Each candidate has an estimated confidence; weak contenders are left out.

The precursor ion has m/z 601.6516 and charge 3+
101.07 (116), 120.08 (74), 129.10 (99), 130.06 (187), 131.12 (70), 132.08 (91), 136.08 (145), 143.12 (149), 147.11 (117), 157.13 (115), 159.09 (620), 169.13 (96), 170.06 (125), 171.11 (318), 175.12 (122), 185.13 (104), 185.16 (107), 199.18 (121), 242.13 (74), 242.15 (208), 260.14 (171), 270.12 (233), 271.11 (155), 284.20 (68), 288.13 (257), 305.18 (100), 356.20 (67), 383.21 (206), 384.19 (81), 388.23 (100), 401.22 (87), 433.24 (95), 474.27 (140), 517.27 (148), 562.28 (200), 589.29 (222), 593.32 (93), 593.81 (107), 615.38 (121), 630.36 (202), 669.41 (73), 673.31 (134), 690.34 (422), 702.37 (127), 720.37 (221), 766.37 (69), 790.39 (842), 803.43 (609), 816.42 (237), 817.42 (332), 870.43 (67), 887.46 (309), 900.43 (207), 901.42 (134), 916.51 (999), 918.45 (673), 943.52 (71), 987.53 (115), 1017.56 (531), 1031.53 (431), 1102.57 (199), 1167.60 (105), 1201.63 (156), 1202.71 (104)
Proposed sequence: LVGHSPEPVANLDLGER (99%)
Mods: none | Theoretical neutral mass: 1801.9323 Da | Bond coverage: 8 of 16 | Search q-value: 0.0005 | Measured neutral mass: 1801.933 Da | Residues the ladder does not order: L1-E7, L14-E16
Peak annotations:
101.07 116 n/a
120.08 74 n/a
129.10 99 n/a
130.06 187 n/a
131.12 70 n/a
132.08 91 n/a
136.08 145 n/a
143.12 149 n/a
147.11 117 n/a
157.13 115 n/a
159.09 620 n/a
169.13 96 n/a
170.06 125 n/a
171.11 318 n/a
175.12 122 y1
185.13 104 n/a
185.16 107 a2
199.18 121 n/a
242.13 74 n/a
242.15 208 n/a
260.14 171 n/a
270.12 233 n/a
271.11 155 n/a
284.20 68 n/a
288.13 257 n/a
305.18 100 n/a
356.20 67 n/a
383.21 206 n/a
384.19 81 n/a
388.23 100 n/a
401.22 87 n/a
433.24 95 n/a
474.27 140 y4
517.27 148 n/a
562.28 200 n/a
589.29 222 y5
593.32 93 n/a
593.81 107 n/a
615.38 121 n/a
630.36 202 n/a
669.41 73 n/a
673.31 134 n/a
690.34 422 y13-NH3(2+)
702.37 127 y6
720.37 221 b7
766.37 69 n/a
790.39 842 n/a
803.43 609 n/a
816.42 237 y7
817.42 332 b8
870.43 67 y8-NH3
887.46 309 y8
900.43 207 n/a
901.42 134 n/a
916.51 999 n/a
918.45 673 n/a
943.52 71 n/a
987.53 115 b10
1017.56 531 n/a
1031.53 431 n/a
1102.57 199 n/a
1167.60 105 n/a
1201.63 156 n/a
1202.71 104 n/a

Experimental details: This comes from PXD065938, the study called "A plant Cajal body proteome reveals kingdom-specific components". Sampled organism(s): Nicotiana benthamiana. The sample: material: leaf nuclear fractions and isolated Cajal bodies; extract: fluorescence-activated sorted nuclei and particles, crosslink reversed; method: label-free, Orbitrap Exploris 480, top20 HCD; pooled peak list. Enzyme: trypsin. The peak lists were processed by MaxQuant, which moves fragments of known charge to their 1+ m/z.